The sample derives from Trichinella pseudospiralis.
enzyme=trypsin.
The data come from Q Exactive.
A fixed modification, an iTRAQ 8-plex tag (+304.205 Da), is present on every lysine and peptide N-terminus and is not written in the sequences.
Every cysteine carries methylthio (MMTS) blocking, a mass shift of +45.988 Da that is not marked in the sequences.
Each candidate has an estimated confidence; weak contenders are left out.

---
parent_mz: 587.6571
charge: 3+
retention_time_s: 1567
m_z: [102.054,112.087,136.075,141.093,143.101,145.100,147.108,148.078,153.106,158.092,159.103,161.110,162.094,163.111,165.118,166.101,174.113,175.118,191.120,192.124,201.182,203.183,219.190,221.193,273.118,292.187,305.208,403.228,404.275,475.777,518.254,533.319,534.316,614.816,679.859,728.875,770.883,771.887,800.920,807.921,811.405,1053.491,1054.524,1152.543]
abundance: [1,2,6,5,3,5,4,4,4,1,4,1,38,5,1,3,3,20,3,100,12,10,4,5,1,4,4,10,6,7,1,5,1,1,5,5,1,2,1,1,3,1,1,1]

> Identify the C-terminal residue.
Arginine [R].

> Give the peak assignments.
175.118 = y1 +R, 403.228 = y3 +LD, 518.254 = y4 +D, 475.777 = y5++ +K, 614.816 = y7++ +YD, 404.275 = b1 +V, 533.319 = b2 +E, 811.405 = b4 +YD, 679.859 = b6++ +KD, 158.092 = y1-NH3, 273.118 = y2-NH3, 102.054 = imm. E, 112.087 = imm. R-NH3, 136.075 = imm. Y, 305.208 = whole tag

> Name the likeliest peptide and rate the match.
VEYDKDLDR (near certain)